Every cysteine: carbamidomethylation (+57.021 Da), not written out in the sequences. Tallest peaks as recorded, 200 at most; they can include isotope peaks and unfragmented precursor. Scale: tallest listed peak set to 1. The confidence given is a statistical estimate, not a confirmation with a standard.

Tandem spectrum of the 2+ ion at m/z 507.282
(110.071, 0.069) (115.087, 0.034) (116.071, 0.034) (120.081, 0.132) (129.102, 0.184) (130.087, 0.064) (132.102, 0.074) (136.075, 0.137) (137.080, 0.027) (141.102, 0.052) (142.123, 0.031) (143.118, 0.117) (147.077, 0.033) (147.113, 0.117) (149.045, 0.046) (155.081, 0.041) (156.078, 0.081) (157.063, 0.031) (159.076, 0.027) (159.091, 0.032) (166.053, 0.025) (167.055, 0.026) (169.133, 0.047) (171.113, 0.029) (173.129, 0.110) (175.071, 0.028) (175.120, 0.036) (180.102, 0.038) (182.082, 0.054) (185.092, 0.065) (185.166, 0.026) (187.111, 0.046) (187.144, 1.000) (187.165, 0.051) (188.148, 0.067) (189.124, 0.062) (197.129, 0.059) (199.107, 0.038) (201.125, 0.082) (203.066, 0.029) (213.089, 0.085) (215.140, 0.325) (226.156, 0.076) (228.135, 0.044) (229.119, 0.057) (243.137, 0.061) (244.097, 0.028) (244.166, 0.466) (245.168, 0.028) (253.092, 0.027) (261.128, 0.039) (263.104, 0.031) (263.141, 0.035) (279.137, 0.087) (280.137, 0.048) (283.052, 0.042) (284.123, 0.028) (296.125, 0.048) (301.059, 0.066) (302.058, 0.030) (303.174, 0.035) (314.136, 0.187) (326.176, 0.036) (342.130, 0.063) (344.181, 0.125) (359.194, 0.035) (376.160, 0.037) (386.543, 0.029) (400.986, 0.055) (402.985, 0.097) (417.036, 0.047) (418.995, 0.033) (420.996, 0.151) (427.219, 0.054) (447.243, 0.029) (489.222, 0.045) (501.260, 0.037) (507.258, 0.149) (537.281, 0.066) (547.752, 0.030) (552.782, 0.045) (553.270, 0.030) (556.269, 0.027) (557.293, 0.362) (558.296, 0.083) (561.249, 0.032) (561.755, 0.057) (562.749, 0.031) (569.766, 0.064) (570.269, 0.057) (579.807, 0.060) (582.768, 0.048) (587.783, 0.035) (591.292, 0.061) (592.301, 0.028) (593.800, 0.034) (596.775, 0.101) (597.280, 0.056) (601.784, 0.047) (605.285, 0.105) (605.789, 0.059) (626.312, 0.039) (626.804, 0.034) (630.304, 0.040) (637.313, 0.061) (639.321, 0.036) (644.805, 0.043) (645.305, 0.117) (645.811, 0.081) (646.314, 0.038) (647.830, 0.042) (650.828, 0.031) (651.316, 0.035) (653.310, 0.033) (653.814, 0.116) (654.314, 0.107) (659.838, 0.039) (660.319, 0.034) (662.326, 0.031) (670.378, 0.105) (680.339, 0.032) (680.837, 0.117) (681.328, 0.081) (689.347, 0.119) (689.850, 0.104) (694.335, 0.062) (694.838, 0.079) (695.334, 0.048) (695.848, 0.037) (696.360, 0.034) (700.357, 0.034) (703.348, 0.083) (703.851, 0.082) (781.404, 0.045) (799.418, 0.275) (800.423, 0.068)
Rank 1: TIELPTDPK (99%)
Chemical formula: C45H76N10O16; Calculated monoisotopic mass: 1012.5441 Da; Backbone bonds with an ion: 6 of 8; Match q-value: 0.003; Precursor neutral mass: 1012.549 Da
What each peak is: y1 = 147.113, y2 = 244.166, y3 = 359.194, y5 = 557.293, y6 = 670.378, y7 = 799.418, b2 = 215.140, b3 = 344.181, y1-H2O = 129.102, y1-NH3 = 130.087, y2-H2O = 226.156, y7-H2O = 781.404, b2-H2O = 197.129, b3-H2O = 326.176, a2 = 187.144, internal-PTD-H2O = 296.125, internal-PTD = 314.136, internal-LPTD = 427.219, a2 M+1 = 188.148, y2 M+1 = 245.168, y5 M+1 = 558.296, y7 M+1 = 800.423

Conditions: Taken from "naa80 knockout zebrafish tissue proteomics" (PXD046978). Source organism: Danio rerio. The sample: material: gut; genotype: wild type. The peptides result from digestion with trypsin. Spectra were recorded on Orbitrap Exploris 480 using HCD fragmentation.